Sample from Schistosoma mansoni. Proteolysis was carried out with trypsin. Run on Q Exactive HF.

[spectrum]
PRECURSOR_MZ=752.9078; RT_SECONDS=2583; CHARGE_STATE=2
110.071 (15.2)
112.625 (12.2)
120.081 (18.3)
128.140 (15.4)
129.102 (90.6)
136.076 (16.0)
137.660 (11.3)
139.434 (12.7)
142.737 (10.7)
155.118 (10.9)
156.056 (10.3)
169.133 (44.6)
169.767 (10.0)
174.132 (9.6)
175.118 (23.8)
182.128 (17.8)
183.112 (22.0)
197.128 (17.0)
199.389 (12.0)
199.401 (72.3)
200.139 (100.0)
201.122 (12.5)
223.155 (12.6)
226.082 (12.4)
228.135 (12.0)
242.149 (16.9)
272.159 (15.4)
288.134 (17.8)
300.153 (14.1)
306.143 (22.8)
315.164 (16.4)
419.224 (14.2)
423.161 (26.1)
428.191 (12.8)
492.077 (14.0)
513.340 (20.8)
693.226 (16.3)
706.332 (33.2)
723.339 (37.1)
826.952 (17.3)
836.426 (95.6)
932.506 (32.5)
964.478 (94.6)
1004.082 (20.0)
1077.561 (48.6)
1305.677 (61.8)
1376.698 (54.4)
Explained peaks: 136.08: imm(Y) | 175.12: y1 | 182.13: b2-H2O | 183.11: b2-NH3 | 200.14: b2 | 242.15: internal IQ | 300.15: internal ADL | 315.16: b3 | 723.34: y5 | 836.43: y6 | 964.48: y7 | 1077.56: y8 | 1305.68: y10 | 1376.70: y11
Candidate peptides: {"KADLIQLQEQYR": 0.99}
Precursor error: -2.3 ppm
From protein: Spectrin alpha chain (A0A5K4F8H0)
Taxon: Schistosoma mansoni
Measured neutral mass: 1503.801 Da